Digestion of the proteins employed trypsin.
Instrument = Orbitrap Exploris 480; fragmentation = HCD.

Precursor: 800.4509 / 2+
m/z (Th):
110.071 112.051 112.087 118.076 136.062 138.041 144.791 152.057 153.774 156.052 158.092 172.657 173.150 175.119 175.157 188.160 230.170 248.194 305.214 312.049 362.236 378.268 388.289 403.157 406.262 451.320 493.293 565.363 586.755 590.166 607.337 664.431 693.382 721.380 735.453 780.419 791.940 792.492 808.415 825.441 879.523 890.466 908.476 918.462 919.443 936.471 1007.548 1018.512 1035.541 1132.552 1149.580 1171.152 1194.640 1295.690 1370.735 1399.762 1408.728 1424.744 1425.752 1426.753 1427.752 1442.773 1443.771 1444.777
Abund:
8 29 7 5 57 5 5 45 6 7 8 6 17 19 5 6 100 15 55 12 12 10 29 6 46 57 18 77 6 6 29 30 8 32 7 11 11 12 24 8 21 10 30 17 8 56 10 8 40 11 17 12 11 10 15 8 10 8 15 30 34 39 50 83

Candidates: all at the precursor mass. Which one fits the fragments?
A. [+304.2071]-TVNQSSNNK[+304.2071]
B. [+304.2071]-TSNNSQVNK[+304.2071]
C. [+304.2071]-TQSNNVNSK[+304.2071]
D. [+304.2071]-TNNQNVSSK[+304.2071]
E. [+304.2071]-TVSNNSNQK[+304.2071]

Result: B, [+304.2071]-TSNNSQVNK[+304.2071]. Matches (b and y ions) = 6 for A, 14 for B, 4 for C, 4 for D and 4 for E.

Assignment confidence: confident, 99%
Peak annotations: 305.214 = intact tag, 378.268 = a1, 403.157 = internal-SNNS, 406.262 = b1, 451.320 = y1, 493.293 = b2, 565.363 = y2, 607.337 = b3, 664.431 = y3, 693.382 = a4, 721.380 = b4, 780.419 = a5, 791.940 = prec-NH3++, 792.492 = y4, 808.415 = b5, 879.523 = y5, 908.476 = a6, 918.462 = b6-H2O, 919.443 = b6-NH3, 936.471 = b6, 1007.548 = a7, 1018.512 = b7-NH3, 1035.541 = b7, 1132.552 = b8-NH3, 1149.580 = b8, 1194.640 = y8